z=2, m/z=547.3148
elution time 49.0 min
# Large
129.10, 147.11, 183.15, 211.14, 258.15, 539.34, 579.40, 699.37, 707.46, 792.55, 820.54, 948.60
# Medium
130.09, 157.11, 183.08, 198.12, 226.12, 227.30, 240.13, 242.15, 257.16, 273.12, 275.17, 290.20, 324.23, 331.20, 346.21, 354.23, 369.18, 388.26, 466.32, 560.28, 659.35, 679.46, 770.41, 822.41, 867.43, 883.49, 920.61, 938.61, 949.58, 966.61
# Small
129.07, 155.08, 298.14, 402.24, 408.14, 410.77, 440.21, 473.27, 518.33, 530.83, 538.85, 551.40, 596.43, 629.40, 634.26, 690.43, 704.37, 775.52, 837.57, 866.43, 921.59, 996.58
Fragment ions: 147.11: y1 +K, 331.20: y3 +PS, 402.24: y4 +A, 473.27: y5 +A, 699.37: y7 +PE, 770.41: y8 +A, 883.49: y9 +I, 996.58: y10 +L, 211.14: b2 +PL, 324.23: b3 +I, 129.10: y1-H2O, 130.09: y1-NH3, 183.15: a2, 240.13: AAP internal, 298.14: APE internal, 369.18: APEA internal
Sequences that fit:
#1 PLIAPEAAPSK - 99%
Formula: C50H84N12O15
Matched intensity: 32%
Cleavages seen: 8 of 10
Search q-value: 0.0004
Neutral mass: 1092.615 Da

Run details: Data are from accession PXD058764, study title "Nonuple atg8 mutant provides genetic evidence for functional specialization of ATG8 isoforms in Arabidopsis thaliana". Sample from Arabidopsis thaliana. Experimental condition: strain: Col-0; material: seedlings, 7-day-old; extract: streptavidin pull-down of biotinylated proteins, on-bead trypsin digest. Enzyme used for proteolysis: trypsin. Peptides were fragmented with HCD and the spectra were recorded on Orbitrap Exploris 480.